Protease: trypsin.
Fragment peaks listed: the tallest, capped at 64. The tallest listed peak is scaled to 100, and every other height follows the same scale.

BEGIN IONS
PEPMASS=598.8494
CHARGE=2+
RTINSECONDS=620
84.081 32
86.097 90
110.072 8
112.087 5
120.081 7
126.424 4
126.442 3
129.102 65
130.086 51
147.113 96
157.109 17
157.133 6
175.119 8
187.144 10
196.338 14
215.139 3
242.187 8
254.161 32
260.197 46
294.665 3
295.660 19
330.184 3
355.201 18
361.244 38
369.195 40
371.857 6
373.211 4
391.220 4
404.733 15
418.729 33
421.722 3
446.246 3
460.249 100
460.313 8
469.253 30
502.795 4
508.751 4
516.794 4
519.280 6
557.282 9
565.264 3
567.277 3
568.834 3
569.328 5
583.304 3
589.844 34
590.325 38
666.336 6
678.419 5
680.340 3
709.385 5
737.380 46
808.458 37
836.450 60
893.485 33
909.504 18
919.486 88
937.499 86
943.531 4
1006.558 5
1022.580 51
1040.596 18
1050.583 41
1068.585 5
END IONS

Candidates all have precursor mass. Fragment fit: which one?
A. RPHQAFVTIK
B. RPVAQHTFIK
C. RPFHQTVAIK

A, peptide RPHQAFVTIK.

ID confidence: 99%
Fragment annotation:
84.081 → Imm-K-NH3
86.097 → Imm-L/I
110.072 → Imm-H
112.087 → Imm-R-NH3
120.081 → Imm-F
129.102 → y1-H2O
130.086 → y1-NH3
147.113 → y1
187.144 → internal TI-CO
215.139 → internal TI
242.187 → y2-H2O
254.161 → b2
260.197 → y2
295.660 → b5++
361.244 → y3
369.195 → b6++
373.211 → b3-H2O
391.220 → b3
418.729 → b7++
460.249 → b8-H2O++
460.313 → y4
469.253 → b8++
516.794 → b9-H2O++
519.280 → b4
589.844 → precursor-H2O++
678.419 → y6
709.385 → a6
737.380 → b6
808.458 → a7
836.450 → b7
909.504 → a8
919.486 → b8-H2O
937.499 → b8
943.531 → y8
1022.580 → y9-H2O
1040.596 → y9
1050.583 → b9